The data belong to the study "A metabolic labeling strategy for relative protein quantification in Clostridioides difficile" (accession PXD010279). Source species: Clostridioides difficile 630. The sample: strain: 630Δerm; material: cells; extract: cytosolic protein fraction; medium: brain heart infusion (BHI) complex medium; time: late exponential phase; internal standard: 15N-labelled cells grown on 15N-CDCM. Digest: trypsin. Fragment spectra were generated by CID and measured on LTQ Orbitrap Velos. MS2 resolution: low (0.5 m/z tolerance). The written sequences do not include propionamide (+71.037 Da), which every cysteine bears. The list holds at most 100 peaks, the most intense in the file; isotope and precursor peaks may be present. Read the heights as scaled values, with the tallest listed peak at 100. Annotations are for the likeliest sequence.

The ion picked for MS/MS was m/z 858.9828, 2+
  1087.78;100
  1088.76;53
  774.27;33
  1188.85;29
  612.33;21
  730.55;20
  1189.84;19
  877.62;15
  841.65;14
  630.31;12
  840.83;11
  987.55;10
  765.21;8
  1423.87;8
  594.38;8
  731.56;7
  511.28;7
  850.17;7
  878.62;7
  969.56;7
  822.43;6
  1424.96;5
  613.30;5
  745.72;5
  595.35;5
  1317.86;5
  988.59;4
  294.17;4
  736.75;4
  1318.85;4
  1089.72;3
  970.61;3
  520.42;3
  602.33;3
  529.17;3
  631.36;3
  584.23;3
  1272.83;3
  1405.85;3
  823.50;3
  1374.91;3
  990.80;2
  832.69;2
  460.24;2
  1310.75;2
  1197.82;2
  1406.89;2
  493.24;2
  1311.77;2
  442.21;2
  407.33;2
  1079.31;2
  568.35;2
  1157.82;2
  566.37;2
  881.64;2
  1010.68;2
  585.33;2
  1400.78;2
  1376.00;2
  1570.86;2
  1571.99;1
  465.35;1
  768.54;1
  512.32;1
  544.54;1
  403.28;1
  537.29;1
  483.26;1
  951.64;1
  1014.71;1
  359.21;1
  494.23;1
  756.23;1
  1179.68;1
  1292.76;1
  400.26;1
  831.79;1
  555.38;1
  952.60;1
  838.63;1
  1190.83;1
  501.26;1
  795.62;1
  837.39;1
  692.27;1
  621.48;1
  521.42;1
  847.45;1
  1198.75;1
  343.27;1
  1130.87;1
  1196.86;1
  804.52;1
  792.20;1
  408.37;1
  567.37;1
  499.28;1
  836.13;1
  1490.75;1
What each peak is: 294.17 [y2]; 511.28 [b6-H2O]; 520.42 [y4]; 521.42 [y4 M+1]; 529.17 [b6]; 602.33 [a7]; 612.33 [b7-H2O]; 630.31 [b7]; 631.36 [b7 M+1]; 730.55 [y6]; 731.56 [y6 M+1]; 745.72 [y13 2+]; 765.21 [y14-H2O 2+]; 774.27 [y14 2+]; 822.43 [b9-H2O]; 850.17 [precursor-H2O 2+]; 877.62 [y7]; 878.62 [y7 M+1]; 969.56 [b10-H2O]; 987.55 [b10]; 988.59 [b10 M+1]; 990.80 [y8]; 1087.78 [y9]; 1088.76 [y9 M+1]; 1188.85 [y10]; 1189.84 [y10 M+1]; 1197.82 [b12]; 1198.75 [b12 M+1]; 1310.75 [b13]; 1311.77 [b13 M+1]; 1317.86 [y11]; 1318.85 [y11 M+1]; 1374.91 [y12]; 1376.00 [y12 M+1]; 1405.85 [b14-H2O]; 1423.87 [b14]; 1424.96 [b14 M+1]
Top candidate: GLGN[Deamidated]GETPIFPILIFK (probable, 95%)
Modified residues: deamidation on N4
Monoisotopic mass: 1715.9498 Da
Matched intensity: 77%
Backbone bonds with an ion: 12 of 15
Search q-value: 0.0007
Protein's organism: Clostridioides difficile
Precursor neutral mass: 1715.951 Da